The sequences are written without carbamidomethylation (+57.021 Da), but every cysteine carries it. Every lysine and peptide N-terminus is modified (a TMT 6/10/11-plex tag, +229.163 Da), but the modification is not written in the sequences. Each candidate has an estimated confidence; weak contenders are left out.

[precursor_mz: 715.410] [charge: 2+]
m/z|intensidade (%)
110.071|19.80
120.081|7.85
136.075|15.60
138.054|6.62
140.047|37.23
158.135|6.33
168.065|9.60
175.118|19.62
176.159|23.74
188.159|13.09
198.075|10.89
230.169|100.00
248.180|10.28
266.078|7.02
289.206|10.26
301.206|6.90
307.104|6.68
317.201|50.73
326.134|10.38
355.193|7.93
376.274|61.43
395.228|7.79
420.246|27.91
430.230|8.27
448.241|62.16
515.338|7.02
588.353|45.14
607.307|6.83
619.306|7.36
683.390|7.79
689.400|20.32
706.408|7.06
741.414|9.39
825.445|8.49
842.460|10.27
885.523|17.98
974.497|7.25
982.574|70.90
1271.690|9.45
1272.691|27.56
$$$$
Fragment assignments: 230.169 (cleaved tag), 982.574 (y7), 448.241 (b2), 376.274 (y1), 317.201 (b1), 588.353 (y3), 420.246 (a2), 689.400 (y4), 885.523 (y6), 842.460 (b6), 289.206 (a1), 741.414 (b5), 430.230 (b2-H2O), 395.228 (int. PPVT), 706.408 (prec-H2O++), 607.307 (int. PPVTPD)
Assignment: SMPPVTPDK
How sure: confident
Formula: C58[13C]8H110N12[15N]2O18S; Theoretical neutral mass: 1428.8052 Da; Share of listed intensity explained: 64%; Protein's organism: Nematostella vectensis; Precursor neutral mass: 1428.805 Da; Residues whose order the peaks leave open: P4-V5, P7-D8

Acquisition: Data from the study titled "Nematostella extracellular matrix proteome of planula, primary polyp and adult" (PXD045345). Taxonomy: Nematostella vectensis. Conditions of this sample: material: decellularized mesoglea (extracellular matrix). The sample was digested using trypsin. The spectra were recorded on Q Exactive.